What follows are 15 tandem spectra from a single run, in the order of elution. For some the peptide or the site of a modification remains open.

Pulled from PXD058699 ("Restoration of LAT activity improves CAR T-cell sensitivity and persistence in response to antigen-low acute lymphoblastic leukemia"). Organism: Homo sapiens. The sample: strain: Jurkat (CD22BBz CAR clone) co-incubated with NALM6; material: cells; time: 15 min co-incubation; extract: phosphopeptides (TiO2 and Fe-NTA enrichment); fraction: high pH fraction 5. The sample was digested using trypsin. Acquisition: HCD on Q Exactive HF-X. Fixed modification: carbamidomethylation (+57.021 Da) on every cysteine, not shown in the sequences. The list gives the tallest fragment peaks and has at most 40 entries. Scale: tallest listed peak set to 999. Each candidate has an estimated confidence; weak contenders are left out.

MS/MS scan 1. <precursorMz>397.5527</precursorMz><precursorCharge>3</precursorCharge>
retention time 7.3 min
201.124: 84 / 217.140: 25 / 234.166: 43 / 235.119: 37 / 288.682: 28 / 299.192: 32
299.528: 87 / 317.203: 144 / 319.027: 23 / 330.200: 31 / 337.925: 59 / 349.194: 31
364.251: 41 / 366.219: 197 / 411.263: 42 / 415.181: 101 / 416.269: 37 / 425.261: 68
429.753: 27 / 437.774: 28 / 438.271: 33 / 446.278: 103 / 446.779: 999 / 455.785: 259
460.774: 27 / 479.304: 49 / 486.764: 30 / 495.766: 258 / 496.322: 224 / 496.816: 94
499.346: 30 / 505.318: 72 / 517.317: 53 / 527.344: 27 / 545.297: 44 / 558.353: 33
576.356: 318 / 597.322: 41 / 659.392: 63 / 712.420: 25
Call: TVAR(+6)T(ph)PLGQR(+6)
Confidence in the match: firm, 99%
Peaks accounted for: 201.124: b2, 234.166: int(AR(+6)), 288.682: y5(2+), 330.200: y6-98(2+), 349.194: y3-17, 366.219: y3, 411.263: y7-98(2+), 415.181: int(AR(+6)T(ph)), 416.269: b4-18, 446.779: y8-98(2+), 479.304: y4, 486.764: y8-18(2+), 495.766: y8(2+), 517.317: b5-98, 545.297: y9(2+), 576.356: y5, 659.392: y6-98

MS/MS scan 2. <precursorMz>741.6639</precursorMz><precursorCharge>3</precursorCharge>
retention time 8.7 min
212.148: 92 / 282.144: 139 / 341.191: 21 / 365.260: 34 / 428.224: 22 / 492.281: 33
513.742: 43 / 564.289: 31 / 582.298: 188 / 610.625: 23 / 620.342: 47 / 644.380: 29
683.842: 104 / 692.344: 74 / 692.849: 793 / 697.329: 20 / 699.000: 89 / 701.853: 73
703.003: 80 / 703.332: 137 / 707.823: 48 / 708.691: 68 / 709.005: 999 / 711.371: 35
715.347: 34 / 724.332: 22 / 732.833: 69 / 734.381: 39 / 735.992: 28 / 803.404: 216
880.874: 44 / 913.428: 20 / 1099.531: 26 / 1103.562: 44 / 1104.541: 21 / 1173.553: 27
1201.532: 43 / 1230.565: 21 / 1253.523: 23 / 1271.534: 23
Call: NSS(ph)R(+6)DSGR(+6)GDSVSDSGSDALR(+6)
Confidence in the match: speculative, 20%
Next best: NS(ph)SR(+6)DSGR(+6)GDSVSDSGSDALR(+6), speculative, 20%; NSSR(+6)DS(ph)GR(+6)GDSVSDSGSDALR(+6), speculative, 20%; another sequence or form, tentative, 40%
Positional isomers that this scan does not fully resolve.
Peaks accounted for for the leading candidate: 365.260: y3, 513.742: b10-98(2+), 707.823: b14-98(2+), 709.005: precursor-98(3+), 711.371: y7, 735.992: precursor-17(3+), 880.874: b18-98(2+), 913.428: y9, 1099.531: y11

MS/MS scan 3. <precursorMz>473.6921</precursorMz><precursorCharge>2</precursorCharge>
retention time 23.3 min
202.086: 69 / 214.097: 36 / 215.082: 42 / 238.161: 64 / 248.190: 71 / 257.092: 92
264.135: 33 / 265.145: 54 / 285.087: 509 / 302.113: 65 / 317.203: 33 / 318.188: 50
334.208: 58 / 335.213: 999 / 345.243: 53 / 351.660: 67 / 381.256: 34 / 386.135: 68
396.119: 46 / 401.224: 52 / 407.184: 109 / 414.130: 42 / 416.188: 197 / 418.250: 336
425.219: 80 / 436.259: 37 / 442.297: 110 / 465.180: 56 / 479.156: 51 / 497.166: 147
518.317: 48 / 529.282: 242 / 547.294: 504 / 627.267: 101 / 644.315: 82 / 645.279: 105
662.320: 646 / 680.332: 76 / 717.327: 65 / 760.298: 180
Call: WDET(ph)PGR(+6)
Confidence in the match: firm, 99%
Peaks accounted for: 238.161: y2, 302.113: b2, 317.203: y3-18, 318.188: y3-17, 335.213: y3, 418.250: y4-98, 465.180: precursor-17(2+), 547.294: y5-98, 627.267: y5-18, 662.320: y6-98, 760.298: y6

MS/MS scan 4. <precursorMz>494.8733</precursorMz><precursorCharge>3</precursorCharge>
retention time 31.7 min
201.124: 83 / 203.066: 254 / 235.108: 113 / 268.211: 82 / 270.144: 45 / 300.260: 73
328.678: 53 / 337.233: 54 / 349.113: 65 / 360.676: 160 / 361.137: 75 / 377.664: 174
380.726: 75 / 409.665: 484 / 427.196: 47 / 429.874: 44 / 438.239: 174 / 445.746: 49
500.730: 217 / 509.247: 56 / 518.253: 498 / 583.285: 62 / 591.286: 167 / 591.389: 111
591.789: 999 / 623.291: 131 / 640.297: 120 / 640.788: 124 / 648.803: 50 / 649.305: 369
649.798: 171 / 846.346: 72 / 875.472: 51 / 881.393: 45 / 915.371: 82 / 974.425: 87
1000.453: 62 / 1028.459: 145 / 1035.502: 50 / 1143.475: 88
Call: no peptide assigned

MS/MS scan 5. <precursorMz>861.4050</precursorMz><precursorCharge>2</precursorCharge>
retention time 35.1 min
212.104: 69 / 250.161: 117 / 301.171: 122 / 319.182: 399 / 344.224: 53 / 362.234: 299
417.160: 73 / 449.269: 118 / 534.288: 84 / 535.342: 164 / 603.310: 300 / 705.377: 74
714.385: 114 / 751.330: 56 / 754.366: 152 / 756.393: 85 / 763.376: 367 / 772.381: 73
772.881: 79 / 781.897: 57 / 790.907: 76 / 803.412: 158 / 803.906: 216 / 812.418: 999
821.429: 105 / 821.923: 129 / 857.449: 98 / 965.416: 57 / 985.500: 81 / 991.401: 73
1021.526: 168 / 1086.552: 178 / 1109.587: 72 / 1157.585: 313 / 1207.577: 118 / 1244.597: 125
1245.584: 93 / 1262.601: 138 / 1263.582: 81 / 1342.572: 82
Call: SR(+6)FHS(ph)PSTTWSPNK(+4)
Confidence in the match: good, 90%
Peaks accounted for: 250.161: b2, 344.224: y3-18, 362.234: y3, 449.269: y4, 534.288: b4, 603.310: b5-98, 812.418: precursor-98(2+), 1021.526: y9, 1262.601: b11-98, 1342.572: b11-18

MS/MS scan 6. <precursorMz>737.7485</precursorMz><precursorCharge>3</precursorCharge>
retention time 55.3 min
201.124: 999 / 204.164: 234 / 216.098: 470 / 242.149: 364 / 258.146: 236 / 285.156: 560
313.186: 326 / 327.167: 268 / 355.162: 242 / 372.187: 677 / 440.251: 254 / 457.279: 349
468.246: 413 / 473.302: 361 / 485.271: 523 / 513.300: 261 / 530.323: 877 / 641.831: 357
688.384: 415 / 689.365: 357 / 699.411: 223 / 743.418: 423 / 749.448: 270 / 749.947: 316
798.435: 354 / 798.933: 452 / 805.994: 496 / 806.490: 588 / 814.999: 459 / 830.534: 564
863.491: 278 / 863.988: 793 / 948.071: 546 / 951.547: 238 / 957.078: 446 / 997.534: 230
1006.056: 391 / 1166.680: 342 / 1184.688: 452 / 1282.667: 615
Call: SLGNILQAK(+4)PTSS(ph)PAK(+4)GPPQK(+4)
Confidence in the match: good, 95%
Peaks accounted for: 201.124: b2, 204.164: int(AK(+4)), 242.149: int(LQ), 258.146: b3, 285.156: int(LGN), 313.186: int(LQA), 355.162: b4-17, 372.187: b4, 457.279: a5, 468.246: b5-17, 473.302: y4, 485.271: b5, 513.300: y5-17, 530.323: y5, 641.831: y12(2+), 743.418: y14(2+), 798.435: y15-18(2+), 798.933: y15-17(2+), 814.999: y16-98(2+), 830.534: y8, 863.988: y16(2+), 957.078: y19-98(2+), 997.534: y9, 1006.056: y19(2+), 1184.688: y12-98, 1282.667: y12

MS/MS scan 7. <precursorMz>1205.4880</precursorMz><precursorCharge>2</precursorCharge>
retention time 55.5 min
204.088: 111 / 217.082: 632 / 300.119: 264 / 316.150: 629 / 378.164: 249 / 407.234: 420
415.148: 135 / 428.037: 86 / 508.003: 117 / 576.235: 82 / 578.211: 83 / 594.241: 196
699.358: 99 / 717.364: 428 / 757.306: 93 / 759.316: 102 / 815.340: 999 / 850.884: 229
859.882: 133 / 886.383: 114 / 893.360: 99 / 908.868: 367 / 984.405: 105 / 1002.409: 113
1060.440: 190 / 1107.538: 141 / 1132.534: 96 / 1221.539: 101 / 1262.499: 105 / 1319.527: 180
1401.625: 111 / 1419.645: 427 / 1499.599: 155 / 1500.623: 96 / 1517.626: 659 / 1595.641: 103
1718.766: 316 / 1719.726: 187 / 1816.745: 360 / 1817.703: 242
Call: SEVYDPSDPTGSDSSAPGSS(ph)PER(+6)
Confidence in the match: fair, 80%
Next best: SEVYDPSDPTGSDSSAPGS(ph)SPER(+6), speculative, 10%
Positional isomers that this scan does not fully resolve.
Peaks accounted for for the leading candidate: 217.082: b2, 300.119: int(DPS), 316.150: b3, 378.164: int(VYD), 407.234: y3, 415.148: int(DPSD), 576.235: b5-18, 594.241: b5, 717.364: y7-98, 759.316: y15(2+), 815.340: y7, 859.882: y18-98(2+), 886.383: y8, 893.360: b8, 908.868: y18(2+), 1060.440: y10, 1221.539: y13-98, 1262.499: y12, 1319.527: y13, 1419.645: y15-98, 1499.599: y15-18, 1517.626: y15, 1595.641: b16, 1718.766: y18-98, 1816.745: y18

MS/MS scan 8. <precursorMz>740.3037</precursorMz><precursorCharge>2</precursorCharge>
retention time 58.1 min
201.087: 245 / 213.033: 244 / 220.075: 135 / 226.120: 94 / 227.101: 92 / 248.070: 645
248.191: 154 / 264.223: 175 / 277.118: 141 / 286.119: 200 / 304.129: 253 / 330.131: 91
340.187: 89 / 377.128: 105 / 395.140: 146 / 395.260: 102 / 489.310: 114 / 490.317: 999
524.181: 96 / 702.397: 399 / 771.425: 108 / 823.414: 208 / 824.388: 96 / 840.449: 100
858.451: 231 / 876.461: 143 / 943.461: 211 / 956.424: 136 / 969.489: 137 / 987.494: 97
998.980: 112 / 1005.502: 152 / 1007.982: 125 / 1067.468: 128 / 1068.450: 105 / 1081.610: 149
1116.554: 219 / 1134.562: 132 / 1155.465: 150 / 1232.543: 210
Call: SCFESS(ph)PDPELK(+4)
Confidence in the match: good, 95%
Peaks accounted for: 220.075: a2, 227.101: int(PE), 248.070: b2, 264.223: y2, 277.118: int(FE), 340.187: int(PEL), 377.128: b3-18, 395.140: b3, 490.317: y4, 524.181: b4, 702.397: y6, 771.425: y7-98, 858.451: y8-98, 956.424: y8, 987.494: y9-98, 1067.468: y9-18, 1068.450: y9-17, 1134.562: y10-98, 1232.543: y10

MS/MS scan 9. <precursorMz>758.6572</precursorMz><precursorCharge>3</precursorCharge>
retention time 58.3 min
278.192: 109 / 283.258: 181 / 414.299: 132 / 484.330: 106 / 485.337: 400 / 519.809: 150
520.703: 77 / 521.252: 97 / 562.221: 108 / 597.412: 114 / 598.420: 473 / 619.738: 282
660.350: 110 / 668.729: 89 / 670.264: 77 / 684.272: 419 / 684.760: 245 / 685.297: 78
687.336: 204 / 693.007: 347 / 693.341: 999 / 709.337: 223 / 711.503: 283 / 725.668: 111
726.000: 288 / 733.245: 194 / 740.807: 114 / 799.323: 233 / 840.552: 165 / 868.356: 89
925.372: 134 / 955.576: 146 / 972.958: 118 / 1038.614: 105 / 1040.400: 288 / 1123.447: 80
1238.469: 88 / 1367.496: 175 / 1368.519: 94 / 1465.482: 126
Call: NDR(+6)EYDS(ph)GDT(ph)DEIIAMK(+4)K(+4)
Confidence in the match: firm, 99%
Peaks accounted for: 283.258: y2, 414.299: y3, 485.337: y4, 519.809: y9-98(2+), 520.703: b9-98(2+), 598.420: y5, 668.729: b11-98(2+), 711.503: y6, 726.000: precursor-98(3+), 733.245: b12-98(2+), 840.552: y7, 868.356: b7-98, 925.372: b8-98, 955.576: y8, 1038.614: y9-98, 1040.400: b9-98, 1465.482: b12-98

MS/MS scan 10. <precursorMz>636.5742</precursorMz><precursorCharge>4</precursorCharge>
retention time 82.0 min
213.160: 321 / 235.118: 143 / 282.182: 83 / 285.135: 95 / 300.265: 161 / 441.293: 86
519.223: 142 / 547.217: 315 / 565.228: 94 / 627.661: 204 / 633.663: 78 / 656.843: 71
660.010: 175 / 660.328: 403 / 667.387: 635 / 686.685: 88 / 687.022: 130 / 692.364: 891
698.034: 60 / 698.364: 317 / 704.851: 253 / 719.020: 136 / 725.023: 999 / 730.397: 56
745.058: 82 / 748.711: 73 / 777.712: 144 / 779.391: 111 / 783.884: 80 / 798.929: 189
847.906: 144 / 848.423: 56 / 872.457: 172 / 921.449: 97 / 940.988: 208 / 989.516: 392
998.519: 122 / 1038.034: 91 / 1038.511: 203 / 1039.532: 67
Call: VLSAPPHFHFGQTNR(+6)T(ph)PEFLR(+6)
Confidence in the match: fair, 80%
Next best: VLSAPPHFHFGQT(ph)NR(+6)TPEFLR(+6), speculative, 20%
Positional isomers that this scan does not fully resolve.
Peaks accounted for for the leading candidate: 213.160: b2, 235.118: int(PH), 282.182: b3-18, 285.135: int(HF), 441.293: y3, 660.328: y15(3+), 667.387: y5, 725.023: y17(3+), 730.397: y12-98(2+), 748.711: y18(3+), 777.712: y19(3+), 779.391: y12(2+), 798.929: y13-98(2+), 847.906: y13(2+), 872.457: y14-98(2+), 921.449: y14(2+), 940.988: y15-98(2+), 989.516: y16-98(2+), 1038.034: y17-98(2+), 1038.511: y16(2+)

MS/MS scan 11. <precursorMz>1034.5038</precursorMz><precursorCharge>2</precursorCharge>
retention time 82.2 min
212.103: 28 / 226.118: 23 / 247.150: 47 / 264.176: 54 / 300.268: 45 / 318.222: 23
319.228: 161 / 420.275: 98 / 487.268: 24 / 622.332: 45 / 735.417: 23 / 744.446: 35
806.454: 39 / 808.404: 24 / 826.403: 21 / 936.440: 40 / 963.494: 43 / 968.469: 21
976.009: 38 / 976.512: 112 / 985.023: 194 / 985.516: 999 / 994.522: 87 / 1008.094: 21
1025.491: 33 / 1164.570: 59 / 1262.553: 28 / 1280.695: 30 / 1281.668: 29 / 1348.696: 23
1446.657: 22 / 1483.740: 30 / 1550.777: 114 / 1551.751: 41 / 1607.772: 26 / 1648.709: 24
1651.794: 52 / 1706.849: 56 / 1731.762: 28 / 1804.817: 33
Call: TR(+6)PGS(ph)FQSLSDALSDTPAK(+4)
Confidence in the match: tentative, 45%
Next best: TR(+6)PGSFQSLS(ph)DALSDTPAK(+4), speculative, 20%; TR(+6)PGSFQS(ph)LSDALSDTPAK(+4), speculative, 20%
Positional isomers that this scan does not fully resolve.
Peaks accounted for for the leading candidate: 247.150: b2-17, 264.176: b2, 319.228: y3, 420.275: y4, 487.268: b5-98, 622.332: y6, 735.417: y7, 806.454: y8, 826.403: b16-98(2+), 985.516: precursor-98(2+), 1025.491: precursor-18(2+), 1164.570: b11-98, 1262.553: b11, 1348.696: b13-98, 1446.657: b13, 1483.740: y14, 1550.777: b15-98, 1648.709: b15, 1651.794: b16-98, 1706.849: y17-98, 1731.762: b16-18, 1804.817: y17

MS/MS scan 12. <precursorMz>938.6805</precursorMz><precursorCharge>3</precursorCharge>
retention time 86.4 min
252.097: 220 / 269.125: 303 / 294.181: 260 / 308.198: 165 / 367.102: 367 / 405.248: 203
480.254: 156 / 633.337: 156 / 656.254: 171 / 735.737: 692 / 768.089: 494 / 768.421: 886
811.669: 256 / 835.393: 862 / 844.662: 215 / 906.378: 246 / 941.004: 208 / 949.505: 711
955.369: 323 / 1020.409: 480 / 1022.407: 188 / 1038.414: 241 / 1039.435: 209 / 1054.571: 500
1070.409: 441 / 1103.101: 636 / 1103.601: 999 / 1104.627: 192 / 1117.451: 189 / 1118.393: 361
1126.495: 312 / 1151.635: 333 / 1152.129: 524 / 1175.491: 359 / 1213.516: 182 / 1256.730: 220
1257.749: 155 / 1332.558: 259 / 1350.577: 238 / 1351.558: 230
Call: GQT(ph)PLTEGS(ph)EDLDGHS(ph)DPEESFAR
Confidence in the match: good, 85%
Next best: another sequence or form, speculative, 15%
Peaks accounted for: 269.125: b3-98, 367.102: b3, 480.254: y4, 656.254: y11(2+), 835.393: y7, 955.369: y17-98(2+), 1070.409: y19-98(2+), 1175.491: y21-98(2+), 1213.516: y11-98

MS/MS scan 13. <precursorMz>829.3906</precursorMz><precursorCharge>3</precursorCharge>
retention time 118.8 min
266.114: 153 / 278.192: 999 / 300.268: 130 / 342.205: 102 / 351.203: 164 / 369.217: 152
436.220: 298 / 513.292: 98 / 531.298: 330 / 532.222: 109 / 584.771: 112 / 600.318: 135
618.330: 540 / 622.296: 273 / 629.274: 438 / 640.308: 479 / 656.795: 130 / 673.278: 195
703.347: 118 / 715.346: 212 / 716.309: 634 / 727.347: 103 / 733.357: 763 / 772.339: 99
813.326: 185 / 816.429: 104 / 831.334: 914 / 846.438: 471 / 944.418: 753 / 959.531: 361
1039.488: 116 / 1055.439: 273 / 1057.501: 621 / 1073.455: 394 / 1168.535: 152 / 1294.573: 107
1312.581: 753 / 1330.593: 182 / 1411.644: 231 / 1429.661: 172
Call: EGPLGWSSDGSLGSVLLDSPSS(ph)PR(+6)
Confidence in the match: good, 85%
Next best: EGPLGWSSDGSLGSVLLDSPS(ph)SPR(+6), speculative, 10%
Positional isomers that this scan does not fully resolve.
Peaks accounted for for the leading candidate: 266.114: b3-18, 278.192: y2, 342.205: int(LLD), 436.220: b5-18, 531.298: y5-98, 532.222: y4, 618.330: y6-98, 629.274: y5, 640.308: b6, 716.309: y6, 727.347: b7, 733.357: y7-98, 813.326: y7-18, 831.334: y7, 846.438: y8-98, 944.418: y8, 959.531: y9-98, 1039.488: y9-18, 1055.439: b11-18, 1057.501: y9, 1073.455: b11, 1168.535: b12-18, 1312.581: b14-18, 1330.593: b14, 1411.644: b15-18, 1429.661: b15

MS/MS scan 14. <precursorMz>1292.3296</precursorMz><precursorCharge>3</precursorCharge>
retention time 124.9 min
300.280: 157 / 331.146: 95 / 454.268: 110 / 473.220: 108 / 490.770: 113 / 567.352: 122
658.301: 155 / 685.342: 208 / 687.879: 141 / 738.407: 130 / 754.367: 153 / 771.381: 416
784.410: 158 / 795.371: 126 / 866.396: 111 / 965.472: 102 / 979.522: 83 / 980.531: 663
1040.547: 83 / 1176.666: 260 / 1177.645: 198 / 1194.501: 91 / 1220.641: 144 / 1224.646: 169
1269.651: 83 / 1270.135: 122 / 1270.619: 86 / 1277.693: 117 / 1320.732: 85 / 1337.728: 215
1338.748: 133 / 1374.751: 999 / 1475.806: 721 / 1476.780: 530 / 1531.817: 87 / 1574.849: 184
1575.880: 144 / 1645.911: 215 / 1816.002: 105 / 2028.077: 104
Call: AMQAAGQIPATALLPTMT(ph)PDGLAVTPTPVPVVGSQMTR(+6)
Confidence in the match: fair, 75%
Next best: AMQAAGQIPATALLPT(ph)MTPDGLAVTPTPVPVVGSQMTR(+6), speculative, 15%
Positional isomers that this scan does not fully resolve.
Peaks accounted for for the leading candidate: 331.146: b3, 454.268: int(PATAL), 473.220: b5, 490.770: y9(2+), 567.352: int(PATALL), 658.301: b7, 685.342: y6, 687.879: y13(2+), 738.407: y14(2+), 754.367: b8-17, 771.381: b8, 784.410: y7, 980.531: y9, 1176.666: y11, 1220.641: y24-98(2+), 1224.646: b13, 1277.693: y12, 1337.728: b14, 1374.751: y13, 1475.806: y14, 1645.911: y16, 1816.002: y18, 2028.077: y20

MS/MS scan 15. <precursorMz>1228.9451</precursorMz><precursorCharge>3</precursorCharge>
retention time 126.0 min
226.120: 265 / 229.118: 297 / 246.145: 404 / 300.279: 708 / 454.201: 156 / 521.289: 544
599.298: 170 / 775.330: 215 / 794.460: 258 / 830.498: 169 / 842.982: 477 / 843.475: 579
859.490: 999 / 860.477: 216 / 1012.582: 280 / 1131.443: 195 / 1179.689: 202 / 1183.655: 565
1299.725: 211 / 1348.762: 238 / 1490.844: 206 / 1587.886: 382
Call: DSFSATTT(ph)PPPPSQLLLS(ph)PPPPLPQVPQLPSEGK(+4)
Confidence in the match: speculative, 15%
Next best: DSFS(ph)ATTTPPPPSQLLLS(ph)PPPPLPQVPQLPSEGK(+4), speculative, 5%; DS(ph)FSATTTPPPPSQLLLS(ph)PPPPLPQVPQLPSEGK(+4), speculative, 5%; another sequence or form, fair, 75%
Positional isomers that this scan does not fully resolve.
Peaks accounted for for the leading candidate: 226.120: int(PQ), 521.289: y5, 794.460: y15(2+), 842.982: y16(2+), 859.490: y8, 1183.655: y11, 1348.762: y26-98(2+), 1490.844: y14, 1587.886: y15